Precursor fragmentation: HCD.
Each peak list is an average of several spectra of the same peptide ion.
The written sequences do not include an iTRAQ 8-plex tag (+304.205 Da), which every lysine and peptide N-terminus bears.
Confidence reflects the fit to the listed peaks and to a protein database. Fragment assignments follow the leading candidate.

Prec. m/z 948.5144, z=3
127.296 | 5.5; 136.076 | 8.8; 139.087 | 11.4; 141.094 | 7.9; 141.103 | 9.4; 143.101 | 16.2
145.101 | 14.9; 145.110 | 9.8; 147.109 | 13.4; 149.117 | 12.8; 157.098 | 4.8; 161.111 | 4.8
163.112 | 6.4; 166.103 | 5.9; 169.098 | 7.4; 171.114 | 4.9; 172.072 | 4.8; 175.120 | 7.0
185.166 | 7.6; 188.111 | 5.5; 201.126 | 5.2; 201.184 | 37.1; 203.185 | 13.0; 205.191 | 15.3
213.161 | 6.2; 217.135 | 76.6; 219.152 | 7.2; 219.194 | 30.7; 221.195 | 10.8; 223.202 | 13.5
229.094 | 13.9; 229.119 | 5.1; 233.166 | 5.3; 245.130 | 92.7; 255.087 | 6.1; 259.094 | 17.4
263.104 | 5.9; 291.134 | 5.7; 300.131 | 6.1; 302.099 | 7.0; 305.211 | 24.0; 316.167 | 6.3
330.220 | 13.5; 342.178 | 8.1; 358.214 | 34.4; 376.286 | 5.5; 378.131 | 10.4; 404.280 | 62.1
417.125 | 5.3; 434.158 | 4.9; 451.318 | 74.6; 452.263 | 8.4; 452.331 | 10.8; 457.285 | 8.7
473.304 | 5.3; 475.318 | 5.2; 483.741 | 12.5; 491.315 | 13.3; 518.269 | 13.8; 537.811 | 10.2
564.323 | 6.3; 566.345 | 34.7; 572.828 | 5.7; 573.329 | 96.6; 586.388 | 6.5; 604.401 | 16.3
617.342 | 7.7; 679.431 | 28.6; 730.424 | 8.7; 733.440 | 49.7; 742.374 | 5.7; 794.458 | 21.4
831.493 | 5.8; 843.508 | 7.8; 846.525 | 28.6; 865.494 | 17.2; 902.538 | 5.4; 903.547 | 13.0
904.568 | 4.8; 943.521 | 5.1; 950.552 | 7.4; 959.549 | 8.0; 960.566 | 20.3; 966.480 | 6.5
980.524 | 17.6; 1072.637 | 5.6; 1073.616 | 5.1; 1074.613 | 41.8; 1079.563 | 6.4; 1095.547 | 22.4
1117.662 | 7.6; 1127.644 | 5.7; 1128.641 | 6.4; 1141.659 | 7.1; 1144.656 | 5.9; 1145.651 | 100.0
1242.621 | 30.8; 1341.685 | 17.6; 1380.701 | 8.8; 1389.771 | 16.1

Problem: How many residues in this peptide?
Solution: The peptide has 21 residues.

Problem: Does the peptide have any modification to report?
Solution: No.

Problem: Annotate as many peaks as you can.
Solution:
- 1145.651: b9
- 245.130: internal-PF
- 217.135: internal-PF-CO
- 451.318: y1
- 404.280: b1
- 733.440: b4
- 1074.613: b8
- 566.345: y2
- 358.214: internal-PFI
- 1242.621: y8
- 679.431: y3
- 846.525: b5
- 305.211: tag ion
- 1095.547: y7
- 794.458: y4
- 960.566: b7
- 980.524: y6
- 1341.685: y9
- 865.494: y5
- 604.401: b3
- 1389.771: b11
- 229.094: internal-GGN
- 491.315: b2
- 903.547: b6
- 378.131: internal-FDD
- 141.103: internal-AP-CO
- 457.285: internal-PFIV
- 342.178: internal-LGGN
- 185.166: internal-IV-CO
- 1117.662: a9
- 169.098: internal-AP
- 302.099: internal-DDA
- 586.388: b3-H2O
- 1128.641: b9-H2O isotope
- 316.167: internal-APF
- 213.161: internal-IV
- 300.131: internal-GGNA
- 263.104: internal-FD
- 1127.644: b9-H2O
- 376.286: a1
- 473.304: b2-H2O
- 417.125: internal-DDAD
- 201.126: internal-SL
- 229.119: internal-DL
- 171.114: internal-LG
- 172.072: internal-GN

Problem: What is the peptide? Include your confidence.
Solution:
1. VSLELGGNAPFIVFDDADLDK - 99%

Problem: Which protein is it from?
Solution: Succinate-semialdehyde dehydrogenase [NADP(+)] GabD (gabD, P25526), residues 252 to 272.

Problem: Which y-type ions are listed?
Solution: y1, y2, y3, y4, y5, y6, y7, y8 and y9.

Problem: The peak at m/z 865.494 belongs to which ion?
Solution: The peak at m/z 865.494 is the ion y5, which here means the last 5 residues (ADLDK), charge 1+.